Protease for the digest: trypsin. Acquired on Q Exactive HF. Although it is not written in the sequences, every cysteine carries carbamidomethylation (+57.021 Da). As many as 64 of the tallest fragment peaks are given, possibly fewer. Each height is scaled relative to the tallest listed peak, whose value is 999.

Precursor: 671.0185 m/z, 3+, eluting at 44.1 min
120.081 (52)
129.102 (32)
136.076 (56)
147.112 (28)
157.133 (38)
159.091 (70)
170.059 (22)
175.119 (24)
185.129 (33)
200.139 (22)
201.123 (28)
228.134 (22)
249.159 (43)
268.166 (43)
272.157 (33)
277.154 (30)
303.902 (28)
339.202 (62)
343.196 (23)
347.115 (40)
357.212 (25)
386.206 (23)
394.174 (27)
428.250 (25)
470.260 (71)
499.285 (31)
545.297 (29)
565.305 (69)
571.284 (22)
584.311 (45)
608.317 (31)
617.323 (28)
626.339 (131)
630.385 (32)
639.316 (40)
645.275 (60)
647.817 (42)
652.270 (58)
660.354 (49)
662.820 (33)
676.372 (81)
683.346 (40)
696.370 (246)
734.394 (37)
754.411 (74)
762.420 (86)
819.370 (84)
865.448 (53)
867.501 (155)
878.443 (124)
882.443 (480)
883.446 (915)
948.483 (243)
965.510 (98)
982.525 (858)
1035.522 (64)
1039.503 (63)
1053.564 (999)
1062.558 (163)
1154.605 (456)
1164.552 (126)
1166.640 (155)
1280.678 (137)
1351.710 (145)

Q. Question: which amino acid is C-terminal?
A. Lysine (K)

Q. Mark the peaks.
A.
m/z 147.112: y1 +K
m/z 470.260: y4 +PPE
m/z 754.411: y6 +QR
m/z 867.501: y7 +I
m/z 982.525: y8 +D
m/z 1053.564: y9 +A
m/z 1166.640: y10 +I
m/z 1280.678: y11 +N
m/z 1351.710: y12 +A
m/z 676.372: y12^2
m/z 347.115: b2 +WC
m/z 129.102: y1-18
m/z 965.510: y8-17
m/z 272.157: int SLA
m/z 159.091: imm(W)

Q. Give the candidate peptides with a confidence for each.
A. {"WCISLANIADIQRPPEK": "firm"}

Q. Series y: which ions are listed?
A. y1, y4, y6, y7, y8, y9, y10, y11 and y12.

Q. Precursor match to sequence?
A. m/z (calc) = 671.0192; error = -1.0 ppm.